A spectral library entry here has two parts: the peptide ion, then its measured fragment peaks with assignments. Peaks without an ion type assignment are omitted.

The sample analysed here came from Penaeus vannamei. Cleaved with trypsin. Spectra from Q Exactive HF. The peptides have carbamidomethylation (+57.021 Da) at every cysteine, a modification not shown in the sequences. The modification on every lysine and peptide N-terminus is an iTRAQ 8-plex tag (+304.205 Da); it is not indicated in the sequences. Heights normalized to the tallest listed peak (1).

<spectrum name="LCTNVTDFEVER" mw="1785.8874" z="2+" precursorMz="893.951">
<m_z>175.119 390.299 403.230 418.294 578.324 679.341 793.415 885.444 1108.549 1209.573 1369.605</m_z>
<RelativeIntensity>0.800 0.203 0.272 1.000 0.163 0.926 0.193 0.111 0.328 0.209 0.499</RelativeIntensity>
<ion>"y1" "a1" "y3" "b1" "b2" "y5" "b4" "prec-NH3 2+" "b7" "y10" "y11"</ion>
</spectrum>
P(correct): 99%

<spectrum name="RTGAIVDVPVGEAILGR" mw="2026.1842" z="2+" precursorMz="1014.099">
<m_z>112.087 158.092 175.119 305.210 328.196 345.224 383.193 454.229 461.311 529.346 558.836 607.361 673.389 749.928 785.449 786.469 911.532 992.587 993.579 1000.569 1005.094 1005.587 1010.597 1017.596 1116.667 1125.626 1566.893</m_z>
<RelativeIntensity>0.091 0.085 0.389 0.084 0.073 0.063 0.081 0.091 0.155 0.273 0.130 0.062 0.088 0.130 0.170 0.106 0.212 0.097 0.099 0.142 0.094 0.375 0.818 1.000 0.161 0.068 0.126</RelativeIntensity>
<ion>"immonium R-NH3" "y1-NH3" "y1" "cleaved tag" "y3-NH3" "y3" "PVGE internal" "PVGEA internal" "b1" "y5" "b8 2+" "b9 2+" "b4-NH3" "b12 2+" "b13 2+" "b5-NH3" "y9" "y10-H2O" "y10-NH3" "b7-NH3" "prec-H2O 2+" "prec-NH3 2+" "y10" "b7" "b8" "y11" "y16"</ion>
</spectrum>
P(correct): 99%

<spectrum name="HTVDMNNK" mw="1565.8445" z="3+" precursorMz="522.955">
<m_z>110.071 221.638 263.157 272.162 305.209 370.204 379.209 442.269 451.314 565.356 679.404 757.412</m_z>
<RelativeIntensity>0.855 0.524 0.504 0.575 0.411 0.353 1.000 0.332 0.900 0.220 0.211 0.147</RelativeIntensity>
<ion>"immonium H" "b1 2+" "b2-H2O 2+" "b2 2+" "cleaved tag" "b4-H2O 2+" "b4 2+" "b1" "y1" "y2" "y3" "b4"</ion>
</spectrum>
P(correct): 99%